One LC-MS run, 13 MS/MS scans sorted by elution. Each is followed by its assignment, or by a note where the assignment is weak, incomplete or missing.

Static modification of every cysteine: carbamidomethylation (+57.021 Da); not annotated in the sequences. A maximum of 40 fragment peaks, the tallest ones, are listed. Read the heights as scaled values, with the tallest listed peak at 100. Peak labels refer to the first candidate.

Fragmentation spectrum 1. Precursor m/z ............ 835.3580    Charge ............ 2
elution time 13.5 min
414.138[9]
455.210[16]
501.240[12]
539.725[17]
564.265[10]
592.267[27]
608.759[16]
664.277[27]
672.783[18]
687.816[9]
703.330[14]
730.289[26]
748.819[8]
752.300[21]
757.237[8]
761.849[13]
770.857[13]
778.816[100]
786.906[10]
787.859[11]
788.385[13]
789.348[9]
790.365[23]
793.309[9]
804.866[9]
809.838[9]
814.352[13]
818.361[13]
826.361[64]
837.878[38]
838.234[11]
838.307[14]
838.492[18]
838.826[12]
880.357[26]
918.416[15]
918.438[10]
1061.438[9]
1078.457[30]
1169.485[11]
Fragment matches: 778.82 [y(12)++] | 826.36 [precursor-H2O++] | 1078.46 [y(8)] | 592.27 [b(5)] | 664.28 [y(10)-NH3++] | 730.29 [y(11)++] | 880.36 [b(7)] | 790.37 [y(6)] | 752.30 [b(6)] | 672.78 [y(10)++] | 539.73 [y(8)++] | 455.21 [b(4)] | 703.33 [y(5)] | 501.24 [y(3)] | 1169.49 [b(10)] | 918.44 [y(7)] | 1061.44 [y(8)-NH3]
Candidates:
#1 LPDEHCQSTTYYR: almost certain

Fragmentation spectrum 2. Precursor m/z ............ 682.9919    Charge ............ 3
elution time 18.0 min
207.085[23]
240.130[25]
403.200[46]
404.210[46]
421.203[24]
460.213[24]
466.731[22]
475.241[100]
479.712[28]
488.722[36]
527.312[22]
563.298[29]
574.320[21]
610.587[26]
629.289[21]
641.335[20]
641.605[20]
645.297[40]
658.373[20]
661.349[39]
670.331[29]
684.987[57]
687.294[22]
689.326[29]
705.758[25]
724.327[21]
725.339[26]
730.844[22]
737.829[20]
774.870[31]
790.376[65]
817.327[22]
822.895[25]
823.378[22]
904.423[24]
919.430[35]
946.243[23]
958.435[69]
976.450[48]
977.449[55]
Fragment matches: 475.24 [y(5)] | 958.44 [b(8)] | 790.38 [y(8)] | 977.45 [y(10) 13C] | 976.45 [y(10)] | 404.21 [y(4)] | 403.20 [b(3)] | 661.35 [y(7)] | 488.72 [y(10)++] | 919.43 [y(9)] | 479.71 [b(8)++] | 240.13 [b(2)] | 822.90 [y(16)++] | 460.21 [y(9)++] | 904.42 [y(17)++] | 730.84 [y(14)++] | 574.32 [y(6)] | 629.29 [b(11)++] | 724.33 [b(6)]
Candidates:
#1 (pyro)-EKYPSHSFIGEESVAAGEK: more likely than not

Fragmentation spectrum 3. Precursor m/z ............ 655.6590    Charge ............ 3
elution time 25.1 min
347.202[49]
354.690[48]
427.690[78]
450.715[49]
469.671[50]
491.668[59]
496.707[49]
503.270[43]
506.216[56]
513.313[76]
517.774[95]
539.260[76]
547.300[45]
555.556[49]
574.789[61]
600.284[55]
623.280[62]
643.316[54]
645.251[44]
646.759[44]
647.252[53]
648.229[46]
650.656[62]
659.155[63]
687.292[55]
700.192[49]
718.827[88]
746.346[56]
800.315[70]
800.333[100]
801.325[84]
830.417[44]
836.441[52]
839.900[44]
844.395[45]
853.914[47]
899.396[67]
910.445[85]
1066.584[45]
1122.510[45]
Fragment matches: 800.33 [b(7)] | 899.40 [b(8)] | 746.35 [b(15)++] | 844.40 [b(17)-H2O++] | 1066.58 [y(11)] | 830.42 [y(17)-H2O++]
Candidates:
#1 MRPDDANVAGNVHGGTILK: less likely

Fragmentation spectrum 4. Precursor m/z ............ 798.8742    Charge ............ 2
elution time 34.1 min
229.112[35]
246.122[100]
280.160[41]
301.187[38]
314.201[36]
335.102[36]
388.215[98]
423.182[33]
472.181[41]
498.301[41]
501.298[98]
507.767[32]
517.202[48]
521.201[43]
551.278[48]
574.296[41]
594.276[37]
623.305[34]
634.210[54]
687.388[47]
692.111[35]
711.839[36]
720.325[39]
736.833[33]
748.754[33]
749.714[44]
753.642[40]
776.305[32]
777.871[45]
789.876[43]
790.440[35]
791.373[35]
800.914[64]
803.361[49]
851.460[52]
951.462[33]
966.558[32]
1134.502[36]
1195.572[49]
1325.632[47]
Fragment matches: 246.12 [a(2)] | 501.30 [y(5)] | 388.22 [y(4)] | 1195.57 [y(11)] | 517.20 [b(4)] | 789.88 [precursor-H2O++] | 301.19 [y(3)]
Candidates:
#1 CLQN(deam)ETYSVLSPGK: highly likely

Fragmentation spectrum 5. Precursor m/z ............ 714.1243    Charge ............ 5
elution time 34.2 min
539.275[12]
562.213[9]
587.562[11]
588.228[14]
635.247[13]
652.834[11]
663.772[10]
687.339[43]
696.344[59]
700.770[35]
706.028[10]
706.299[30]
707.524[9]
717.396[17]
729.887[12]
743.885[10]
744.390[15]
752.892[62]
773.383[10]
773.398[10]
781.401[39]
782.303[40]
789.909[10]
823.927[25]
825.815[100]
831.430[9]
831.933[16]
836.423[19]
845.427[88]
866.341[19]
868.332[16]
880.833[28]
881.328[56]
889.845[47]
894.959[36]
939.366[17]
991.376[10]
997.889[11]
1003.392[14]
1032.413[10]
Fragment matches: 825.82 [y(13)++] | 845.43 [b(15)++] | 752.89 [b(13)++] | 696.34 [b(12)++] | 881.33 [y(14)-NH3++] | 889.85 [y(14)++] | 687.34 [b(12)-H2O++] | 782.30 [y(12)++] | 781.40 [b(14)++] | 894.96 [b(16)++] | 700.77 [y(11)++] | 706.30 [y(6)] | 880.83 [y(14)-H2O++] | 836.42 [b(15)-H2O++] | 866.34 [y(7)] | 939.37 [y(15)++] | 744.39 [b(13)-H2O++ 13C] | 1003.39 [y(8)] | 635.25 [y(10)++] | 652.83 [b(11)++] | 743.89 [b(13)-H2O++] | 562.21 [y(9)-NH3++]
Candidates:
#1 ENAHDK(carb)IRPISSIGQVQSYMEHHCNNSTDR: less likely
#2 (carb)-ENAHDKIRPISSIGQVQSYMEHHCNNSTDR: less likely
Positional isomers that this scan does not fully resolve.

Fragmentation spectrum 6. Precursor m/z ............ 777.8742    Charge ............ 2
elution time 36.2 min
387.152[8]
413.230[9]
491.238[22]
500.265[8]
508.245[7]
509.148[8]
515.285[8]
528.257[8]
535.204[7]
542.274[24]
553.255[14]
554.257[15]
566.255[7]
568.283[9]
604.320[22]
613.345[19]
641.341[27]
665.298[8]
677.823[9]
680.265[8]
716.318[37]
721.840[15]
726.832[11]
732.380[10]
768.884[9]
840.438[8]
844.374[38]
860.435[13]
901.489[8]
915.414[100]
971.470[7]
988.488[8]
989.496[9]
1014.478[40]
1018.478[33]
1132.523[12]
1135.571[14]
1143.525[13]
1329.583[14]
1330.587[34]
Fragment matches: 604.32 [y(5)] | 491.24 [y(4)] | 860.44 [y(7)] | 732.38 [y(6)] | 989.50 [y(8) 13C] | 568.28 [y(9)++] | 988.49 [y(8)] | 566.26 [b(5)] | 971.47 [y(8)-NH3]
Candidates:
#1 SLSMFQQQLEQSK selected as M+1: almost certain

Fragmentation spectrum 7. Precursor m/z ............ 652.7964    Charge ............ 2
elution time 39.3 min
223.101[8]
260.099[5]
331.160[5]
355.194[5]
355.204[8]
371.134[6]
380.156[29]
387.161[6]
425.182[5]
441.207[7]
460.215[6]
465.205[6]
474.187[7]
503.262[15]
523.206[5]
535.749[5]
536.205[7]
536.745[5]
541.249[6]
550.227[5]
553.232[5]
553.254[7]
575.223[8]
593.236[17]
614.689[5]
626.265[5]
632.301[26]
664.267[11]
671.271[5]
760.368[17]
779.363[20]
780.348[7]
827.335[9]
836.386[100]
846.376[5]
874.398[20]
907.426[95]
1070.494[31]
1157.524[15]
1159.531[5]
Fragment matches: 836.39 [y(7)] | 907.43 [y(8)] | 1070.49 [y(9)] | 380.16 [b(3)-H2O] | 632.30 [y(5)] | 779.36 [y(6)] | 503.26 [y(4)] | 1157.52 [y(10)] | 355.19 [y(3)-NH3] | 535.75 [y(9)++]
Candidates:
#1 FSYAGFEMQPK: almost certain

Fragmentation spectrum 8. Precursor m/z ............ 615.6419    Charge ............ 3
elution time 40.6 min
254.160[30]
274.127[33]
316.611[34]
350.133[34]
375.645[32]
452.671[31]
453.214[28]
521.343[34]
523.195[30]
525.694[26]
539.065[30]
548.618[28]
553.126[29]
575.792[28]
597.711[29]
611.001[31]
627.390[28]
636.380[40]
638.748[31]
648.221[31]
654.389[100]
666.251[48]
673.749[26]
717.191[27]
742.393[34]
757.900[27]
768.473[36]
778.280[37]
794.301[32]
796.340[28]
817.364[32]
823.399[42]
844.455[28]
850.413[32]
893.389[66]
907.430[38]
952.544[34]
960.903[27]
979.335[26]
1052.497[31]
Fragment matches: 654.39 [b(6)] | 893.39 [y(7)] | 666.25 [y(5)] | 636.38 [b(6)-H2O] | 952.54 [b(9)] | 794.30 [y(6)]
Candidates:
#1 IRPISSIGQVQSYMEH: highly likely

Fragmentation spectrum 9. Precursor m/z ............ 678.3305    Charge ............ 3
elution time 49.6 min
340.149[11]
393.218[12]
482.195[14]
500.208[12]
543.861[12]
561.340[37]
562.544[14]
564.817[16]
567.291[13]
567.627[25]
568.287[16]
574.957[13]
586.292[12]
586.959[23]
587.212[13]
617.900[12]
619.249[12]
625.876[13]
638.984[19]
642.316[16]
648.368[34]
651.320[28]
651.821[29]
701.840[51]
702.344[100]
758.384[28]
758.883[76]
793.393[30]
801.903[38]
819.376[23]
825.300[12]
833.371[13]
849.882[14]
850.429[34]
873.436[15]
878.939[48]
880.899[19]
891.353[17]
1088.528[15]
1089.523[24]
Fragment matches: 701.84 [y(13)++] | 878.94 [y(17)++] | 801.90 [y(15)++] | 561.34 [y(5)] | 850.43 [y(16)++] | 648.37 [y(6)] | 793.39 [y(15)-NH3++] | 651.82 [y(12)++ 13C] | 758.38 [y(14)++] | 651.32 [y(12)++] | 567.63 [y(16)+++ 13C] | 642.32 [y(12)-H2O++] | 1088.53 [y(10)] | 833.37 [b(16)-NH3++] | 567.29 [y(16)+++] | 393.22 [y(7)++] | 586.29 [y(17)+++] | 500.21 [b(5)-H2O]
Candidates:
#1 EFGPSLTNVTN(deam)SHSPLGFK: more likely than not

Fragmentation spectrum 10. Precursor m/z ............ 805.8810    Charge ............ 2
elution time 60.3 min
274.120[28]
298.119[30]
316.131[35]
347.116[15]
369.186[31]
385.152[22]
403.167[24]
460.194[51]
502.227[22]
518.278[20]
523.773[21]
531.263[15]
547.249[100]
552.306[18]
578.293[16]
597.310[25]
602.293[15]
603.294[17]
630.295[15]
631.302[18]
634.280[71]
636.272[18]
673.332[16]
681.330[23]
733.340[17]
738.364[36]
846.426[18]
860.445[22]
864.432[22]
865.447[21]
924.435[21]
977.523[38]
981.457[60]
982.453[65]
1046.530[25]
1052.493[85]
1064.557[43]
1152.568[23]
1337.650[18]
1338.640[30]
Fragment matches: 1052.49 [y(9)] | 982.45 [y(8) 13C] | 981.46 [y(8)] | 460.19 [b(3)] | 738.36 [y(6)] | 274.12 [b(2)] | 681.33 [y(5)] | 924.44 [y(7)] | 518.28 [y(4)] | 1337.65 [y(11)] | 630.30 [b(5)]
Candidates:
#1 ICWVAGWGYIEEK: almost certain

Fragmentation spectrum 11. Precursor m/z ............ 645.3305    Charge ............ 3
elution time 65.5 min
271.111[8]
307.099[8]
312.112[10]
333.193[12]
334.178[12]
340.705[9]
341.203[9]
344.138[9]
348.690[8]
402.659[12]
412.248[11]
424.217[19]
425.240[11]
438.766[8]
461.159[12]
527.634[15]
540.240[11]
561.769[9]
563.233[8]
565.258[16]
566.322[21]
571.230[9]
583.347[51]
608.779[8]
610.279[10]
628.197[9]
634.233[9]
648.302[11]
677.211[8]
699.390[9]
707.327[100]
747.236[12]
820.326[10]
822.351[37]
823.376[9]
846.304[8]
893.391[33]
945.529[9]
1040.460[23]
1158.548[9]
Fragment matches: 707.33 [y(6)] | 583.35 [b(5)] | 822.35 [y(7)] | 893.39 [y(8)] | 1040.46 [y(9)] | 566.32 [b(5)-NH3] | 424.22 [y(3)] | 610.28 [y(5)] | 340.71 [b(6)++] | 438.77 [b(8)-H2O++]
Candidates:
#1 K(carb)QGLLPLTFADPADYNK: more likely than not
#2 (carb)-KQGLLPLTFADPADYNK: less likely
Positional isomers that this scan does not fully resolve.

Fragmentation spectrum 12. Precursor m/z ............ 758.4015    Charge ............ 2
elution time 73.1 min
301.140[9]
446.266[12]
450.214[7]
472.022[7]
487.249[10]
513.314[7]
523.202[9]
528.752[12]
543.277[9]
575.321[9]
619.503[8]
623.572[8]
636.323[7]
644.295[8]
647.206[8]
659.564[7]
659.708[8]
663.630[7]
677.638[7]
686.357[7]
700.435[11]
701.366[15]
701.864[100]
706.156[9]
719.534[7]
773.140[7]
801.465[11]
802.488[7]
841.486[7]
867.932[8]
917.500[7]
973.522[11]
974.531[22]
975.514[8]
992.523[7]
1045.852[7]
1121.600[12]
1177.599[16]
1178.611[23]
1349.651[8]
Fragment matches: 701.86 [y(13)++] | 1178.61 [y(11) 13C] | 1177.60 [y(11)] | 446.27 [y(4)] | 973.52 [y(9)] | 801.47 [y(7)] | 575.32 [y(5)] | 543.28 [b(5)]
Candidates:
#1 IPQGFGN(deam)LLEGLTR: more likely than not

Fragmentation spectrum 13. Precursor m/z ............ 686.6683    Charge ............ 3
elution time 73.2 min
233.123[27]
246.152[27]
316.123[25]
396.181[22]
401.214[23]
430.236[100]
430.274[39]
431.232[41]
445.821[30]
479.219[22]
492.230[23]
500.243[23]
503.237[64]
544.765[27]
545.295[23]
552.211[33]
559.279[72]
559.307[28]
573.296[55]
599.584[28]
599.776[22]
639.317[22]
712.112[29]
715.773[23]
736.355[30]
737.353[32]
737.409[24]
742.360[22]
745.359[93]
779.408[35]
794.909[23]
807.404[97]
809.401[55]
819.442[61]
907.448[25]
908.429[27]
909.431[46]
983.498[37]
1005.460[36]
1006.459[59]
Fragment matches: 430.24 [y(4)] | 745.36 [y(6)] | 559.28 [y(5)] | 503.24 [y(8)++] | 819.44 [b(8)] | 573.30 [internal PAFSGL] | 1005.46 [y(8)] | 246.15 [y(2)] | 908.43 [y(7)]
Candidates:
#1 FVPAFSGLYAPYWEPSAR: highly likely

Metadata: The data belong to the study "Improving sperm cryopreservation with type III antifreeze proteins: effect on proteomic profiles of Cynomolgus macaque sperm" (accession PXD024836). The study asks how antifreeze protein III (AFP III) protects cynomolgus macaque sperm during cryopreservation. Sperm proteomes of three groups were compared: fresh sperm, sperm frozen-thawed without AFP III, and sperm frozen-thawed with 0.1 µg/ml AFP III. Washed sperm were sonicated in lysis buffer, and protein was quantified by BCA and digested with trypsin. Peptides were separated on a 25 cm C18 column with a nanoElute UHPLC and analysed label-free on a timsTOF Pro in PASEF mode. Sample details: organism: Macaca fascicularis; material: sperm. For digestion, trypsin was used. The mass spectrometer used for acquisition was timsTOF Pro.